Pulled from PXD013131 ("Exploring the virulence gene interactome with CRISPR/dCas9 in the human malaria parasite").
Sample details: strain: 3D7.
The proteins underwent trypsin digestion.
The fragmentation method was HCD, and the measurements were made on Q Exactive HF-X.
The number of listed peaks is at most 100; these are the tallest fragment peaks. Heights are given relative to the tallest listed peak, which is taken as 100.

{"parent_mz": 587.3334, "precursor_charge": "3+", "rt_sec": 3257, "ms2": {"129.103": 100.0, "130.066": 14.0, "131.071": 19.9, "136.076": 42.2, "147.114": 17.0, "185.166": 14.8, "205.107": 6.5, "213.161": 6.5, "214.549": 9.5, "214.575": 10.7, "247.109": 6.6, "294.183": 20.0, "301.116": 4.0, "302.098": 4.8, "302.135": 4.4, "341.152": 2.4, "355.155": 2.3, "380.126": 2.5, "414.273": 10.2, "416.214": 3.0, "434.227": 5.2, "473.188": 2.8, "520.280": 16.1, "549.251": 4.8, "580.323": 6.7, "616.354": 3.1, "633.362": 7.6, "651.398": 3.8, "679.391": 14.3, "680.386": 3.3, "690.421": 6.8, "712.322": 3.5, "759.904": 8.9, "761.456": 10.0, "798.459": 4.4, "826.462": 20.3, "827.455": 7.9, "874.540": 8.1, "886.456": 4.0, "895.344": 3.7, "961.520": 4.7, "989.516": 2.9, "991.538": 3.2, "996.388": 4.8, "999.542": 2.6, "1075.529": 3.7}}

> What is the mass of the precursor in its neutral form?
In daltons, 1758.978, from (m/z − 1.00728) × 3.

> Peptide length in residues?
It has 15 residues.

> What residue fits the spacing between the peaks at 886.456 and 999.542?
A gap of 113.086 fits leucine or isoleucine (L/I), residue mass 113.084.

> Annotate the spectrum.
129.103 y1-18
147.114 y1
294.183 y2
414.273 b4
416.214 internal-KATD
473.188 internal-DEEV
520.280 y4
616.354 y10^2+
633.362 y5
759.904 y13^2+
761.456 y6
874.540 y7
886.456 b8
999.542 b9

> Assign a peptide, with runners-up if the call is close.
1. IKATDEEVIKLPEFK	firm

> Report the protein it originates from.
Long-chain-fatty-acid--CoA ligase (PF3D7_0525100, Q8I3L4), residues 592 to 606.

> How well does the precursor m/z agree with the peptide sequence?
The m/z should be 587.3329 in theory, so the error is +0.9 ppm.